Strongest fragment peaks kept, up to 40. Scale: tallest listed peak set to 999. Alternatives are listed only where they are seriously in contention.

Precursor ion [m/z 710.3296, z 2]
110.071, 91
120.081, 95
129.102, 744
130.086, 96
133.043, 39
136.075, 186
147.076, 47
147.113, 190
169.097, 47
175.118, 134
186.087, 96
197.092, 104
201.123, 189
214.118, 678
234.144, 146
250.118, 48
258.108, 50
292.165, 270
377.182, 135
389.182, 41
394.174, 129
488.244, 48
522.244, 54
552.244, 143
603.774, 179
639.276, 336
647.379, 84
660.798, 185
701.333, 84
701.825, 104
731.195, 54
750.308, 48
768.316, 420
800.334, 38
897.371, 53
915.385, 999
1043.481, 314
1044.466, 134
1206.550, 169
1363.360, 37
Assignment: VNYKFESGTC[Carbamidomethyl]SK
Confidence: confident, 99%
Lower-ranked matches: n/a
Matched intensity: 84%; Observed mass: 1418.645 Da; Stretches of unproven order: G8-T9
Peak identities: 120.081 (imm F), 129.102 (y1-H2O), 130.086 (y1-NH3), 133.043 (imm C(cam)), 136.075 (imm Y), 147.113 (y1), 197.092 (b2-NH3), 214.118 (b2), 234.144 (y2), 292.165 (internal YK), 377.182 (b3), 394.174 (y3), 488.244 (b4-NH3), 522.244 (y9++), 552.244 (y5), 603.774 (y10++), 639.276 (y6), 660.798 (y11++), 701.333 (precursor-H2O++), 701.825 (precursor-NH3++), 750.308 (y7-H2O), 768.316 (y7), 897.371 (y8-H2O), 915.385 (y8), 1043.481 (y9), 1206.550 (y10)

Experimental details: Source organism: Homo sapiens. Experimental condition: material: cell line; strain: OVCA433. Proteolysis was carried out with trypsin. The fragmentation method was HCD.